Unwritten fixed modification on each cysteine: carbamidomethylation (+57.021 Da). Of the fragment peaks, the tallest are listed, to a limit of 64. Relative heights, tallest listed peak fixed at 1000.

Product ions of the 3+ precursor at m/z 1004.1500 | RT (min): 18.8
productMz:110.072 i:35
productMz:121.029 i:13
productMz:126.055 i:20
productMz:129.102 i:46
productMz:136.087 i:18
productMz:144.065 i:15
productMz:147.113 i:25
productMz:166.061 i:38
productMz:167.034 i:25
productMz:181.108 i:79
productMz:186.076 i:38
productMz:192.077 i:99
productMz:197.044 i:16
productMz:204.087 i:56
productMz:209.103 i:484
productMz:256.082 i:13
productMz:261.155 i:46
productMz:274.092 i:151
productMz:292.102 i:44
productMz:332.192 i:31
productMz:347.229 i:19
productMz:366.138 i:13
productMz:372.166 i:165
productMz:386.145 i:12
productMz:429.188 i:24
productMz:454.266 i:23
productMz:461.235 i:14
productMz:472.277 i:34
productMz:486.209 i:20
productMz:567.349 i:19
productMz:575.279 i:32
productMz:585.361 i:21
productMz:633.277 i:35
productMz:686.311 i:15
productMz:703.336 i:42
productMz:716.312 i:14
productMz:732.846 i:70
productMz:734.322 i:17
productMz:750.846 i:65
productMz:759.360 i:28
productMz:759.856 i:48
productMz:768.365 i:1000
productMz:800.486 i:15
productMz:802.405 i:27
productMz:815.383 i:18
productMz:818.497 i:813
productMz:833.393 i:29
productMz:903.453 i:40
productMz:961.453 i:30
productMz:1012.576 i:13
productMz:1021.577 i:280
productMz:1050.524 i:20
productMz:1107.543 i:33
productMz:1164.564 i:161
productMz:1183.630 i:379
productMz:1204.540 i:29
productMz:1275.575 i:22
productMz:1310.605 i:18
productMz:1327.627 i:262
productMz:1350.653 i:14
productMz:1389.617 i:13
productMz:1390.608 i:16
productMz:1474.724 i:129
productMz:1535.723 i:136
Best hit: IEM[Oxidation]EDWKGDKVKAHYGGFTVQNEANK, firm
Modifications: oxidation on M3 | Chemical formula: C132H200N36O43S | Calculated monoisotopic mass: 3009.4291 Da | Precursor mass error: -0.3 ppm | Explained intensity: 42% | From protein: Fibrinogen beta chain (FGB, P02675) | Residues whose order the peaks leave open: I1-K12
Marked peaks:
productMz:110.072 i:35 assignment:Imm-H
productMz:121.029 i:13 assignment:unassigned
productMz:126.055 i:20 assignment:unassigned
productMz:129.102 i:46 assignment:y1-H2O
productMz:136.087 i:18 assignment:unassigned
productMz:144.065 i:15 assignment:unassigned
productMz:147.113 i:25 assignment:y1
productMz:166.061 i:38 assignment:unassigned
productMz:167.034 i:25 assignment:unassigned
productMz:181.108 i:79 assignment:unassigned
productMz:186.076 i:38 assignment:unassigned
productMz:192.077 i:99 assignment:unassigned
productMz:197.044 i:16 assignment:unassigned
productMz:204.087 i:56 assignment:unassigned
productMz:209.103 i:484 assignment:unassigned
productMz:256.082 i:13 assignment:unassigned
productMz:261.155 i:46 assignment:y2
productMz:274.092 i:151 assignment:unassigned
productMz:292.102 i:44 assignment:unassigned
productMz:332.192 i:31 assignment:y3
productMz:347.229 i:19 assignment:unassigned
productMz:366.138 i:13 assignment:unassigned
productMz:372.166 i:165 assignment:AHY internal
productMz:386.145 i:12 assignment:unassigned
productMz:429.188 i:24 assignment:AHYG internal
productMz:454.266 i:23 assignment:unassigned
productMz:461.235 i:14 assignment:y4
productMz:472.277 i:34 assignment:unassigned
productMz:486.209 i:20 assignment:unassigned
productMz:567.349 i:19 assignment:unassigned
productMz:575.279 i:32 assignment:y5
productMz:585.361 i:21 assignment:unassigned
productMz:633.277 i:35 assignment:unassigned
productMz:686.311 i:15 assignment:y6-NH3
productMz:703.336 i:42 assignment:y6
productMz:716.312 i:14 assignment:unassigned
productMz:732.846 i:70 assignment:y13++
productMz:734.322 i:17 assignment:unassigned
productMz:750.846 i:65 assignment:unassigned
productMz:759.360 i:28 assignment:y14-H2O++
productMz:759.856 i:48 assignment:y14-NH3++
productMz:768.365 i:1000 assignment:y14++
productMz:800.486 i:15 assignment:unassigned
productMz:802.405 i:27 assignment:y7
productMz:815.383 i:18 assignment:unassigned
productMz:818.497 i:813 assignment:unassigned
productMz:833.393 i:29 assignment:unassigned
productMz:903.453 i:40 assignment:y8
productMz:961.453 i:30 assignment:unassigned
productMz:1012.576 i:13 assignment:unassigned
productMz:1021.577 i:280 assignment:unassigned
productMz:1050.524 i:20 assignment:y9
productMz:1107.543 i:33 assignment:y10
productMz:1164.564 i:161 assignment:y11
productMz:1183.630 i:379 assignment:unassigned
productMz:1204.540 i:29 assignment:unassigned
productMz:1275.575 i:22 assignment:unassigned
productMz:1310.605 i:18 assignment:y12-NH3
productMz:1327.627 i:262 assignment:y12
productMz:1350.653 i:14 assignment:unassigned
productMz:1389.617 i:13 assignment:unassigned
productMz:1390.608 i:16 assignment:unassigned
productMz:1474.724 i:129 assignment:unassigned
productMz:1535.723 i:136 assignment:y14

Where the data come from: The sample is from Homo sapiens. The sample: material: blood plasma; clinical group: obesity; extract: undepleted plasma digest. Dissociation method: HCD.